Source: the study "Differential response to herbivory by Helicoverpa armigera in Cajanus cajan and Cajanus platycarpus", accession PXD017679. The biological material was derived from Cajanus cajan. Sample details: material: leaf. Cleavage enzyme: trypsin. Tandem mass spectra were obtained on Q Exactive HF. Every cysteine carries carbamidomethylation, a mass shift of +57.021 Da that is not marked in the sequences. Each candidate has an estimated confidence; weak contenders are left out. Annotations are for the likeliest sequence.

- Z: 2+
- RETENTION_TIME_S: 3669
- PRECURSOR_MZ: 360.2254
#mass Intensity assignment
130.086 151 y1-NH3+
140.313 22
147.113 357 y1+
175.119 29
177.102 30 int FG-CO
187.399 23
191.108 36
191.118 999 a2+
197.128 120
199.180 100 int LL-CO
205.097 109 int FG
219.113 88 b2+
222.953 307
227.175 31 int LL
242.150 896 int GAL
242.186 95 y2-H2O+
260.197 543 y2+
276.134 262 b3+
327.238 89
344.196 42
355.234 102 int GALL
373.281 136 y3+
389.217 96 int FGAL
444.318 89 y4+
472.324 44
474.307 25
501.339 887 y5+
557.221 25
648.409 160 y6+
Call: AFGALLK
Estimated probability: 0.99
Alternatives: nothing close
Formula: C35H58N8O8 | Matched intensity: 87% | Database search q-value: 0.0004 | Protein: RAN GTPase-activating protein 2 (KK1_007750, A0A151U6Z3) | Location: 231-237 | Residues whose order the peaks leave open: none